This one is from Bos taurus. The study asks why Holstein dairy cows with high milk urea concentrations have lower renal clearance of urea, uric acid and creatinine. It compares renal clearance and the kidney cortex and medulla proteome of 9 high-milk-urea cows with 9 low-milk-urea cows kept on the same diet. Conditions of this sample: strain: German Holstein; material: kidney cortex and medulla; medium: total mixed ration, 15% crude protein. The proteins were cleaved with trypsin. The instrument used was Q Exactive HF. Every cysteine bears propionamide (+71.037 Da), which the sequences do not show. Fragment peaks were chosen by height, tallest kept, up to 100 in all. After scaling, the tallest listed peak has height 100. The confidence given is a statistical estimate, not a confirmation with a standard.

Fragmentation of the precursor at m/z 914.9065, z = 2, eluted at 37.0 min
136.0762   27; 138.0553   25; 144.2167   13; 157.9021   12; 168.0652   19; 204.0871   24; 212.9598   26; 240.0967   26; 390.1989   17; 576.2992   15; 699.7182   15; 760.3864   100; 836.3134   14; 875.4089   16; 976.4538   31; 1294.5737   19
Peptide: EQYNGNFTDPSSVNEK
Confidence: 90%
Other candidates: none
Elemental formula: C77H113N21O31
Theoretical neutral mass: 1827.7911 Da
Error: +4.0 ppm
Explained intensity: 66%
Cleavages seen: 6 of 15
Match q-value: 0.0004
Order not fixed by the main ion series: E1-N4, G5-F7, P10-S11, S12-V13, N14-K16
Fragment matches: 136.08 -> Y immonium; 240.10 -> b2-H2O; 390.20 -> y3; 576.30 -> y5; 760.39 -> y7; 836.31 -> b7-NH3; 875.41 -> y8; 976.45 -> y9; 1294.57 -> y12